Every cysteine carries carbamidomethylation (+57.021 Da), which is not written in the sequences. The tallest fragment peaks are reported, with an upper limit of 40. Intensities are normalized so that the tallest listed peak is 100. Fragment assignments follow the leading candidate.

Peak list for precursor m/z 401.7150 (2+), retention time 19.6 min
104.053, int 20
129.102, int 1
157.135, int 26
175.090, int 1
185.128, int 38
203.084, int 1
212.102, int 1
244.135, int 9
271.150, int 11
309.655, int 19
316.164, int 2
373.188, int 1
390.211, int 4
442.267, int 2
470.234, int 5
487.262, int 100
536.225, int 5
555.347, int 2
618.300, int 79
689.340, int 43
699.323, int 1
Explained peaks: 390.211: y3 +NTR; 487.262: y4 +P; 244.135: y4(2+); 618.300: y5 +M; 309.655: y5(2+); 689.340: y6 +A; 185.128: b2 +LA; 316.164: b3 +M; 373.188: y3-NH3; 470.234: y4-NH3; 157.135: a2; 175.090: int AM-CO; 203.084: int AM; 212.102: int PN; 104.053: immonium M
Top candidate: LAMPNTR, confident
Monoisotopic mass: 801.4167 Da
Error: -1.6 ppm
Share of listed intensity explained: 94%
Backbone bonds with an ion: 4 of 6
Source protein: ATP-dependent Clp protease proteolytic subunit (LOC101510549, A0A1S2YZI9)
Protein positions: 189-195
Measured neutral mass: 801.415 Da

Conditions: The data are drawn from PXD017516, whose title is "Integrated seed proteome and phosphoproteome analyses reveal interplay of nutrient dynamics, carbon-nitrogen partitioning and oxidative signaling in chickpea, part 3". The sample derives from Cicer arietinum. Digestion of the proteins employed trypsin. Analysis was carried out on TripleTOF 6600.